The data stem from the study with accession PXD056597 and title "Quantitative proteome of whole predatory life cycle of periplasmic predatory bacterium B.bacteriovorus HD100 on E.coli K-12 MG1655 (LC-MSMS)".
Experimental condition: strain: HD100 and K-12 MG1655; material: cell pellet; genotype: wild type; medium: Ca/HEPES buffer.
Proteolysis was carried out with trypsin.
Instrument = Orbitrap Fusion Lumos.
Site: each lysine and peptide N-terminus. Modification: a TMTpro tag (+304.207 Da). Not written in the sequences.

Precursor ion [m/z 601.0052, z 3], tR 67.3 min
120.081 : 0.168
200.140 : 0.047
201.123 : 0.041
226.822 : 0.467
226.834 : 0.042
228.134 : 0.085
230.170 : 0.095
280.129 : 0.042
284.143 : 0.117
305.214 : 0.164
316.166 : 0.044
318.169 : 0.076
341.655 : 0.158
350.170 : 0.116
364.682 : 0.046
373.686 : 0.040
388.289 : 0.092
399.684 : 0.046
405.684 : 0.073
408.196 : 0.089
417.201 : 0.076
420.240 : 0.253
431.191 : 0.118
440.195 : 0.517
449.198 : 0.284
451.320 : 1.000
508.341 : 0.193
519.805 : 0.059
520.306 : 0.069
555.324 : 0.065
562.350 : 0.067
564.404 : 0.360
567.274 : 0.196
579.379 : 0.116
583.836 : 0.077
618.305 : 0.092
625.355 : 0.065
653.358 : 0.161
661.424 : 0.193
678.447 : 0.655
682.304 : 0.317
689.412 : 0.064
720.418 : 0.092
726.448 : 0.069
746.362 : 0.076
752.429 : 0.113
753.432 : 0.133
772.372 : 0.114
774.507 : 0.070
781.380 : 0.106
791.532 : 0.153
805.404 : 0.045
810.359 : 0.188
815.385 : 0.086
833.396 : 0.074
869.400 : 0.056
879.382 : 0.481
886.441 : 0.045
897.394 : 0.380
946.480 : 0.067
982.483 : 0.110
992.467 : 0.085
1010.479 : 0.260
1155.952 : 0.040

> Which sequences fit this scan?
DM(+15.99)DQSLINLK
Confidence: very high, 99%

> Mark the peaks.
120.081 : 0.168 unassigned
200.140 : 0.047 internal IN-CO
201.123 : 0.041 internal SL
226.822 : 0.467 unassigned
226.834 : 0.042 unassigned
228.134 : 0.085 internal IN
230.170 : 0.095 unassigned
280.129 : 0.042 unassigned
284.143 : 0.117 unassigned
305.214 : 0.164 whole tag
316.166 : 0.044 unassigned
318.169 : 0.076 unassigned
341.655 : 0.158 unassigned
350.170 : 0.116 unassigned
364.682 : 0.046 unassigned
373.686 : 0.040 unassigned
388.289 : 0.092 unassigned
399.684 : 0.046 unassigned
405.684 : 0.073 unassigned
408.196 : 0.089 unassigned
417.201 : 0.076 unassigned
420.240 : 0.253 b1
431.191 : 0.118 unassigned
440.195 : 0.517 unassigned
449.198 : 0.284 unassigned
451.320 : 1.000 y1
508.341 : 0.193 unassigned
519.805 : 0.059 unassigned
520.306 : 0.069 unassigned
555.324 : 0.065 unassigned
562.350 : 0.067 unassigned
564.404 : 0.360 y2
567.274 : 0.196 b2
579.379 : 0.116 unassigned
583.836 : 0.077 unassigned
618.305 : 0.092 b3-CH4SO
625.355 : 0.065 unassigned
653.358 : 0.161 unassigned
661.424 : 0.193 y3-NH3
678.447 : 0.655 y3
682.304 : 0.317 b3
689.412 : 0.064 unassigned
720.418 : 0.092 unassigned
726.448 : 0.069 unassigned
746.362 : 0.076 b4-CH4SO
752.429 : 0.113 unassigned
753.432 : 0.133 unassigned
772.372 : 0.114 unassigned
774.507 : 0.070 y4-NH3
781.380 : 0.106 unassigned
791.532 : 0.153 y4
805.404 : 0.045 unassigned
810.359 : 0.188 b4
815.385 : 0.086 unassigned
833.396 : 0.074 b5-CH4SO
869.400 : 0.056 a5
879.382 : 0.481 b5-H2O
886.441 : 0.045 unassigned
897.394 : 0.380 b5
946.480 : 0.067 b6-CH4SO
982.483 : 0.110 a6
992.467 : 0.085 b6-H2O
1010.479 : 0.260 b6
1155.952 : 0.040 unassigned

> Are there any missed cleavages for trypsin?
The peptide contains none.

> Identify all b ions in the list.
b1, b2, b3, b4, b5 and b6.

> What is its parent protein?
Polyketide cyclase (Bd3652, Q6MHA0), residues 166 to 175.

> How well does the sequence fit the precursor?
The calculated m/z is 601.0056, so the error is -0.6 ppm.